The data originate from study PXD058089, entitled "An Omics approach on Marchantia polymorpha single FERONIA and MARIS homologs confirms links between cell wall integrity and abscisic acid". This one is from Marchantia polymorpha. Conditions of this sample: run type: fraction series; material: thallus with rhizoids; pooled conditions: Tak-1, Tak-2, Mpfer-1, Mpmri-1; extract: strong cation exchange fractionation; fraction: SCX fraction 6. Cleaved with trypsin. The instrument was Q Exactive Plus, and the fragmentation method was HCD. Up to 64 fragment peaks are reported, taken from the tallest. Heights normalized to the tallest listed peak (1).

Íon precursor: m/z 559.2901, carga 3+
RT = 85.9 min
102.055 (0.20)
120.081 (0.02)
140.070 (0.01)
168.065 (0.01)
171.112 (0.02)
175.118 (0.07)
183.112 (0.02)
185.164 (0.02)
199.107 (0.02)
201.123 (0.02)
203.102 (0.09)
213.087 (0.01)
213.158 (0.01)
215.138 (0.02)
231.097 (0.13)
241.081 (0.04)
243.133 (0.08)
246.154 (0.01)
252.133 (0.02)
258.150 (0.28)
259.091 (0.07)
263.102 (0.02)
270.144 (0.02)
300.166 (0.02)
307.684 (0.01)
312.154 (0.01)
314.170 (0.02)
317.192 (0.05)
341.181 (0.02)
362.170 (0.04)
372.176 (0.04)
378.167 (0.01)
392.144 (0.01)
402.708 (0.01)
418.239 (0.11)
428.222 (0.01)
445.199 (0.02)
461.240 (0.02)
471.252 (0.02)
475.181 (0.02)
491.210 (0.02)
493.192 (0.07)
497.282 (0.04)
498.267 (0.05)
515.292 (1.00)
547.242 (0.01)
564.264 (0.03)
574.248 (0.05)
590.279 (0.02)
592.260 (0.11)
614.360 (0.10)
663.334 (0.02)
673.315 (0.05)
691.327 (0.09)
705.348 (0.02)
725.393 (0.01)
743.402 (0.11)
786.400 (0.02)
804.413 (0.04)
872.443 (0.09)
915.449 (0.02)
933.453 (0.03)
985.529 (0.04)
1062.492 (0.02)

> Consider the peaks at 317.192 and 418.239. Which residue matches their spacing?
A gap of 101.047 fits threonine (T), residue mass 101.048.

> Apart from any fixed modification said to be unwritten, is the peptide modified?
Negative.

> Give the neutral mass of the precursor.
Using (m/z − 1.00728) × 3, the mass is 1674.848 Da.

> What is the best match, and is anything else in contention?
TEFDVVLEEVPTAAR
Confidence in the match: very strong

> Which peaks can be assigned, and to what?
imm E at 102.055; imm F at 120.081; PT-28 internal at 171.112; y1 at 175.118; VL-28 internal at 185.164; PT internal at 199.107; a2 at 203.102; b2-18 at 213.087; VL internal at 213.158; LE-28 internal at 215.138; b2 at 231.097; EE-18 internal at 241.081; LE internal at 243.133; y2 at 246.154; PTA-18 internal at 252.133; y5^2 at 258.150; EE internal at 259.091; FD internal at 263.102; PTA internal at 270.144; y3-17 at 300.166; y6^2 at 307.684; DVV internal at 314.170; y3 at 317.192; PTAA internal at 341.181; FDV internal at 362.170; LEE internal at 372.176; b3 at 378.167; EFD internal at 392.144; y4 at 418.239; FDVV internal at 461.240; b4-18 at 475.181; EFDV internal at 491.210; b4 at 493.192; y5-18 at 497.282; y5-17 at 498.267; y5 at 515.292; a5 at 564.264; b5-18 at 574.248; b5 at 592.260; y6 at 614.360; a6 at 663.334; b6-18 at 673.315; b6 at 691.327; y7-18 at 725.393; y7 at 743.402; b7-18 at 786.400; b7 at 804.413; y8 at 872.443; b8-18 at 915.449; b8 at 933.453; y9 at 985.529; b9 at 1062.492

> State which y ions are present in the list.
y1, y2, y3, y4, y5, y6, y7, y8 and y9.

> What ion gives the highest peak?
m/z: 515.292 | Ion: y5 | Description: the last 5 residues (PTAAR), charge 1+

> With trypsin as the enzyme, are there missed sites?
No.